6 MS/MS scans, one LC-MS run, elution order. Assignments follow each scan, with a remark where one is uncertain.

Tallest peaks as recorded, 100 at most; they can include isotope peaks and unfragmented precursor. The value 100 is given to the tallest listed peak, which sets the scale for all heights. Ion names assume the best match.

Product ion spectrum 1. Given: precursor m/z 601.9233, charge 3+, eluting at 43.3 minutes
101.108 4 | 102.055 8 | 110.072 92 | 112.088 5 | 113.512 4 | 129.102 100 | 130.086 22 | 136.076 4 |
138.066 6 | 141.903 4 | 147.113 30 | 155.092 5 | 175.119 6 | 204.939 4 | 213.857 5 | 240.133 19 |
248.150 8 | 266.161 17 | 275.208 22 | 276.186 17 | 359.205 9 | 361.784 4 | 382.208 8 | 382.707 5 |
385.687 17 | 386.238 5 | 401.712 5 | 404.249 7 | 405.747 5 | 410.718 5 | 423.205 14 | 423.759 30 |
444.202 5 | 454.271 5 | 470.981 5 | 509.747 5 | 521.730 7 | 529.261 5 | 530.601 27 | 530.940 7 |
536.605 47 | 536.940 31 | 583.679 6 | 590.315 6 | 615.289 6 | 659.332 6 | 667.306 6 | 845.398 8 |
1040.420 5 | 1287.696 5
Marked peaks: 147.113 (y1), 275.208 (y2), 404.249 (y3), 590.315 (y5), 266.161 (b2), 129.102 (y1-H2O), 130.086 (y1-NH3), 386.238 (y3-H2O), 659.332 (y6-H3PO4), 845.398 (y8-H3PO4), 423.205 (y8-H3PO4²⁺), 248.150 (b2-H2O), 382.208 (b7-H3PO4²⁺), 410.718 (b8-H3PO4²⁺), 101.108 (K immonium), 102.055 (E immonium), 110.072 (H immonium), 382.707 (b7-H3PO4²⁺ 13C)
Leading candidate: HKLTVS[Phospho]DGES[Phospho]GEEKK [90%]; or HKLT[Phospho]VSDGES[Phospho]GEEKK [10%]
Localization is not certain.
Molecular formula: C68H116N20O33P2
Calculated monoisotopic mass: 1802.7489 Da
Species: Homo sapiens
Stretches of unproven order: H1-K2, L3-S10, G11-E12

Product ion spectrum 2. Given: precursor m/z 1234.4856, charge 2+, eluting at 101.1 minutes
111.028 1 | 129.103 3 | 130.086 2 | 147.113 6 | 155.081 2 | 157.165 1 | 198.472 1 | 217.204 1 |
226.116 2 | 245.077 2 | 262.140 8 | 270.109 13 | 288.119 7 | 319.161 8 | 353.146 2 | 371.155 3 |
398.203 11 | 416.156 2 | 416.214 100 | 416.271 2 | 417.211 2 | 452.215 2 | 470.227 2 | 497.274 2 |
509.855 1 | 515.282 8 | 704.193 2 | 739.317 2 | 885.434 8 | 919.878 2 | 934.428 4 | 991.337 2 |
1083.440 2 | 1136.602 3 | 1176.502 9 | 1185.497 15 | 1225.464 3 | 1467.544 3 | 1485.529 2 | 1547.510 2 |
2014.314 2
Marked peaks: 147.113 (y1), 262.140 (y2), 319.161 (y3), 416.214 (y4), 515.282 (y5), 885.434 (y9), 129.103 (y1-H2O), 130.086 (y1-NH3), 398.203 (y4-H2O), 497.274 (y5-H2O), 934.428 (y18-H3PO4²⁺), 1185.497 (parent-H3PO4²⁺), 155.081 (internal PG), 245.077 (internal ED), 270.109 (internal PGD), 371.155 (internal PGSE), 470.227 (internal PGSEV)
Leading candidate: EEDEPEERSGDET[Phospho]PGSEVPGDK [55%]; or EEDEPEERS[Phospho]GDETPGSEVPGDK [30%]
Localization is not certain.
Species: Homo sapiens

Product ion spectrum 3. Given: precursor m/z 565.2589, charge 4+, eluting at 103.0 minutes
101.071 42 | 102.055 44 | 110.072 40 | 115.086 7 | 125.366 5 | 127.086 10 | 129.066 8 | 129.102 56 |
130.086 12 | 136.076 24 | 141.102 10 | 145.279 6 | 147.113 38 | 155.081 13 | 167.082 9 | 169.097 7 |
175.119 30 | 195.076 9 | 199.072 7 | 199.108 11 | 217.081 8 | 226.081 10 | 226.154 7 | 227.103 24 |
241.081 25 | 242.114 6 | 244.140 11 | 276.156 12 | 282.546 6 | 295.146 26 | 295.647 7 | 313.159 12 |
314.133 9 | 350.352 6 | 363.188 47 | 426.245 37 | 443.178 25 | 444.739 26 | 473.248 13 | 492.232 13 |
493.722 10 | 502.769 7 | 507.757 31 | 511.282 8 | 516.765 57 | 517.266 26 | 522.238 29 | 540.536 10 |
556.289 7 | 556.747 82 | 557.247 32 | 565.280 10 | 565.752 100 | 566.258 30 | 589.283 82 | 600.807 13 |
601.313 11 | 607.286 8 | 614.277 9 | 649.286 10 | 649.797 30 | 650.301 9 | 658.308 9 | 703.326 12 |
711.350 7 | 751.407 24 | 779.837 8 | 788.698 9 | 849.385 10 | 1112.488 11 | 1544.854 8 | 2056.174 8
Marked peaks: 147.113 (y1), 276.156 (y2), 363.188 (y3), 492.232 (y4), 589.283 (y5), 295.146 (y5²⁺), 703.326 (y6), 244.140 (b2), 849.385 (b7), 493.722 (b8²⁺), 522.238 (b9²⁺), 614.277 (b11²⁺), 649.797 (b12²⁺), 129.102 (y1-H2O), 130.086 (y1-NH3), 313.159 (b3-H3PO4), 426.245 (b4-H3PO4), 751.407 (b7-H3PO4), 444.739 (b8-H3PO4²⁺), 473.248 (b9-H3PO4²⁺), 1112.488 (b10-H2O), 516.765 (b10-H3PO4²⁺), 556.747 (b10-H2O²⁺), 600.807 (b12-H3PO4²⁺), 141.102 (internal PA-CO), 169.097 (internal PA), 199.072 (internal ES-H2O), 199.108 (internal PE-CO), 217.081 (internal ES), 227.103 (internal PE), 242.114 (internal GSP), 314.133 (internal PES), 443.178 (internal PESE), 607.286 (internal PLDHGS), 101.071 (Q immonium), 102.055 (E immonium), 110.072 (H immonium), 295.647 (y5²⁺ 13C), 517.266 (b10-H3PO4²⁺ 13C), 557.247 (b10-H2O²⁺ 13C), 601.313 (b12-H3PO4²⁺ 13C), 650.301 (b12²⁺ 13C)
Leading candidate: RSS[Phospho]LPLDHGSPAQENPESEK [95%]
Molecular formula: C90H145N28O38P
Calculated monoisotopic mass: 2257.0012 Da
Species: Homo sapiens
Stretches of unproven order: R1-S2, S3-D7, S10-P11, Q13-E14

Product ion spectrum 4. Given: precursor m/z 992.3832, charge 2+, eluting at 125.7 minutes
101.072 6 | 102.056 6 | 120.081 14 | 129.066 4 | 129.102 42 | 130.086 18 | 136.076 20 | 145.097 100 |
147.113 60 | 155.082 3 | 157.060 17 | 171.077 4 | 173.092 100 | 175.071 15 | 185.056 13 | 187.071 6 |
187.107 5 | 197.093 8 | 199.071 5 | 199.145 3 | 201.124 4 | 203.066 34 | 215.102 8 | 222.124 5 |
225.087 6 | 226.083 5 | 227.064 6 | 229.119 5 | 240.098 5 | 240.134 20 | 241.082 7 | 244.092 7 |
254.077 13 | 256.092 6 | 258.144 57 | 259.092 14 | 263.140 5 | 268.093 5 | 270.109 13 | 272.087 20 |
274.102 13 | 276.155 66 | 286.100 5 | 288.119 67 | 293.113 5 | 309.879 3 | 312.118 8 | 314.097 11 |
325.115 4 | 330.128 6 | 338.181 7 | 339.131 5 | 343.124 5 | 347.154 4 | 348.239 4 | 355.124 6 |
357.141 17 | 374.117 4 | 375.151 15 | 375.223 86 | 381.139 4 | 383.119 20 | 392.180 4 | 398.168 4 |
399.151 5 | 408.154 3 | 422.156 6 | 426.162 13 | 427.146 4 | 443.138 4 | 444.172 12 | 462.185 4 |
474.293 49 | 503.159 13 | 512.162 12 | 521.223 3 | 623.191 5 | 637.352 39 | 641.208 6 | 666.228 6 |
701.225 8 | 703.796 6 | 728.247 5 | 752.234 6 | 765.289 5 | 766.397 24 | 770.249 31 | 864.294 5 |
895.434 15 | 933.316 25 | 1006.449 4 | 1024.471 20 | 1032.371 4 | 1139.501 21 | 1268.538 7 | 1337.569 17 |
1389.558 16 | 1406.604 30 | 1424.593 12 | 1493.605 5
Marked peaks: 147.113 (y1), 276.155 (y2), 375.223 (y3), 474.293 (y4), 637.352 (y5), 766.397 (y6), 895.434 (y7), 1024.471 (y8), 1139.501 (y9), 1268.538 (y10), 173.092 (b2), 288.119 (b3), 375.151 (b4), 462.185 (b5), 129.102 (y1-H2O), 130.086 (y1-NH3), 258.144 (y2-H2O), 1337.569 (y11-H3PO4), 1424.593 (y12-H3PO4), 155.082 (b2-H2O), 270.109 (b3-H2O), 357.141 (b4-H2O), 444.172 (b5-H2O), 145.097 (a2), 347.154 (a4), 157.060 (internal SS-H2O), 175.071 (internal SS), 185.056 (internal DS-H2O), 187.071 (internal AD), 199.145 (internal VV), 201.124 (internal VE-CO), 203.066 (internal DS), 229.119 (internal VE), 241.082 (internal EE-H2O), 256.092 (internal ADS-H2O), 259.092 (internal EE), 263.140 (internal YV), 274.102 (internal ADS), 293.113 (internal EY), 374.117 (internal EDE), 392.180 (internal EYV), 422.156 (internal EEY), 503.159 (internal EDEE), 521.223 (internal EEYV), 102.056 (E immonium), 136.076 (Y immonium)
Leading candidate: TADSSSS[Phospho]EDEEEYVVEK [80%]; or TADSSS[Phospho]SEDEEEYVVEK [15%]
Localization is not certain.
Species: Homo sapiens

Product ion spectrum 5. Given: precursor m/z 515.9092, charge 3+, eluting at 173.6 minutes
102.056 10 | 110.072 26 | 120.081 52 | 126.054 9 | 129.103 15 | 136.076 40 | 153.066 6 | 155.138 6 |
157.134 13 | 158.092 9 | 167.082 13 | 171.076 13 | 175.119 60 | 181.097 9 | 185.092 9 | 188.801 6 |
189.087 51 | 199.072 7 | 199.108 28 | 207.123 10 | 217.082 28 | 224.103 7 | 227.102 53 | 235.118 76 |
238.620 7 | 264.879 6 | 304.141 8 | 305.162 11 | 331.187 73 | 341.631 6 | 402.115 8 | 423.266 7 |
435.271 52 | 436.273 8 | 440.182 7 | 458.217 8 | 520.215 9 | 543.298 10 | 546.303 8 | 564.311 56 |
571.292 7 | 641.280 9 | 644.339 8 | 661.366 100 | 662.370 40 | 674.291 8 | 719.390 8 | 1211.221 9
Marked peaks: 175.119 (y1), 435.271 (y3), 564.311 (y4), 661.366 (y5), 331.187 (y5²⁺), 217.082 (b2), 158.092 (y1-NH3), 305.162 (y2-NH3), 546.303 (y4-H2O), 644.339 (y5-NH3), 199.072 (b2-H2O), 520.215 (b5-H3PO4), 674.291 (b7-H3PO4), 189.087 (a2), 199.108 (internal EP-CO), 207.123 (internal PH-CO), 227.102 (internal EP), 235.118 (internal PH), 402.115 (internal PHS[Phospho]), 102.056 (E immonium), 110.072 (H immonium), 120.081 (F immonium), 436.273 (y3 13C), 662.370 (y5 13C)
Leading candidate: SEPHS[Phospho]PGIPEIFR [98%]
Molecular formula: C66H101N18O23P
Calculated monoisotopic mass: 1544.7025 Da
Species: Homo sapiens
Stretches of unproven order: S1-E2, P3-I8, I11-F12

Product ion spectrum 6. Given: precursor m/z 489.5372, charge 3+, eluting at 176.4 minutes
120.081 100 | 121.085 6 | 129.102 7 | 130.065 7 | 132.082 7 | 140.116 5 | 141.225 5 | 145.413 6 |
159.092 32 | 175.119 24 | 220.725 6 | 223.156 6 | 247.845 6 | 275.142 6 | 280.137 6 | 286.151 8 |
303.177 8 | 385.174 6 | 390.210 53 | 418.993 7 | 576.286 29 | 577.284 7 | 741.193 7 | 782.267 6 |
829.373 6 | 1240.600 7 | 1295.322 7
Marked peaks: 175.119 (y1), 303.177 (y2), 390.210 (y3), 576.286 (y4), 286.151 (y2-NH3), 280.137 (y4-NH3²⁺), 120.081 (F immonium), 159.092 (W immonium), 121.085 (F immonium 13C), 577.284 (y4 13C)
Leading candidate: SS[Phospho]SLSDFSWSQR [20%]; or SSS[Phospho]LSDFSWSQR [20%]; or S[Phospho]SSLSDFSWSQR [20%]; or SSSLS[Phospho]DFSWSQR [15%]; or none of these [25%]
Localization is not certain.

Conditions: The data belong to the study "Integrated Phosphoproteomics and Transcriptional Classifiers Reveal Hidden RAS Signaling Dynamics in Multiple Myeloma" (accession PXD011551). The biological material was derived from Homo sapiens. Phosphoproteomics of human multiple myeloma cell lines to study RAS-related signaling. Here two lines, MM.1S and AMO-1, are profiled in three biological replicates each, label-free. The sample: health: multiple myeloma; strain: MM.1S; extract: phosphopeptide enrichment (Fe3+-IMAC). Peptides were generated by digestion with trypsin. Instrument = Q Exactive Plus; fragmentation = HCD.